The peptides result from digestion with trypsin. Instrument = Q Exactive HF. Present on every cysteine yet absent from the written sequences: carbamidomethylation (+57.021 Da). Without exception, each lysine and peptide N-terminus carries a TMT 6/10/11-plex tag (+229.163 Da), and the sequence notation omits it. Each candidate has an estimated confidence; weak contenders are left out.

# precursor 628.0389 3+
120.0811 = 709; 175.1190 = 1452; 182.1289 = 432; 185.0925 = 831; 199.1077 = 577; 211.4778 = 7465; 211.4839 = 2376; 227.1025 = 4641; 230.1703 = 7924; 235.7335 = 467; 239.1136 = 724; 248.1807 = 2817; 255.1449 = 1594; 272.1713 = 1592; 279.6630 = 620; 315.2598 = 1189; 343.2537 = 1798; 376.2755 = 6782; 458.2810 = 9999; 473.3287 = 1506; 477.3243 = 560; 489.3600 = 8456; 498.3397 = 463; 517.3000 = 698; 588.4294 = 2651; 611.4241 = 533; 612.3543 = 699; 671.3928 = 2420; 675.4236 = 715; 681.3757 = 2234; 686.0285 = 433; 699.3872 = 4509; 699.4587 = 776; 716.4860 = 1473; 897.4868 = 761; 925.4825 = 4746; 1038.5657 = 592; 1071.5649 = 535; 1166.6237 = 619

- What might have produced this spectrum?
  * LDPGSPELQQVLK (firm, 99%)

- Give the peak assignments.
  185.0925  internal SP
199.1077  internal PE-CO
227.1025  internal PE
230.1703  tag ion
315.2598  a(1)
343.2537  b(1)
376.2755  y(1)
458.2810  b(2)
489.3600  y(2)
588.4294  y(3)
612.3543  b(4)
671.3928  a(5)
681.3757  b(5)-H2O
699.3872  b(5)
699.4587  y(4)-NH3
716.4860  y(4)
897.4868  a(7)
925.4825  b(7)
1038.5657  b(8)
1166.6237  b(9)

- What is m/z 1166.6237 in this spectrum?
  m/z 1166.6237 corresponds to b(9), i.e. the first 9 residues (LDPGSPELQ), charge 1+.

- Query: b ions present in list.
  b1, b2, b4, b5, b7, b8 and b9.